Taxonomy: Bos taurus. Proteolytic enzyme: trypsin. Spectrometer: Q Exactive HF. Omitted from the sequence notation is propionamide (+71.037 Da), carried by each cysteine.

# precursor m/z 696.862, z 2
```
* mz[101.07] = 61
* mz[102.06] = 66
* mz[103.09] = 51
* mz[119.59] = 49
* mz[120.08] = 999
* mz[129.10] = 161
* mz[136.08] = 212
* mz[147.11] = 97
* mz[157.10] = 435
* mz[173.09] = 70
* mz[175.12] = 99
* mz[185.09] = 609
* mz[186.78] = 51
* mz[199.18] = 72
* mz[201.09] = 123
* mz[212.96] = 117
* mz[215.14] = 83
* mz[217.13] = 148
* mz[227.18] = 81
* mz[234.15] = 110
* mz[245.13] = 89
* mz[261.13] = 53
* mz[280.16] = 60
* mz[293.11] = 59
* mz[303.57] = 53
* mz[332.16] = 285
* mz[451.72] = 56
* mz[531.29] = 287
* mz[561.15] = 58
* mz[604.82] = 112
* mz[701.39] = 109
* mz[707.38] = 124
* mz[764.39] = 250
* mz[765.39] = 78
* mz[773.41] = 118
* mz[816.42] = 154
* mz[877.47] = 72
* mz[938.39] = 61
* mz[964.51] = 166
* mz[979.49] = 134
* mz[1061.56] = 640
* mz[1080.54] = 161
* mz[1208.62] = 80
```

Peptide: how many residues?
13 residues in total.

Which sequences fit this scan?
SPFPSLGPYNVSK (confidence 99%)

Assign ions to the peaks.
y1+ at 147.11; y2+ at 234.15; y6+ at 707.38; y7+ at 764.39; y8+ at 877.47; y9+ at 964.51; y10+ at 1061.56; y10++ at 531.29; y11+ at 1208.62; y11++ at 604.82; b2+ at 185.09; b3+ at 332.16; y1-H2O+ at 129.10; b8-H2O+ at 765.39; a2+ at 157.10; internal PF-CO at 217.13; internal PF at 245.13; Imm-F at 120.08; Imm-Y at 136.08

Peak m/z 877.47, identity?
The identity of the m/z 877.47 peak is y8+: the last 8 residues (LGPYNVSK), charge 1+.

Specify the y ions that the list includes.
y1, y2, y6, y7, y8, y9, y10 and y11.

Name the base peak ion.
The identity of the m/z 120.08 peak is Imm-F: the immonium ion of phenylalanine.

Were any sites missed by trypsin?
No missed cleavages.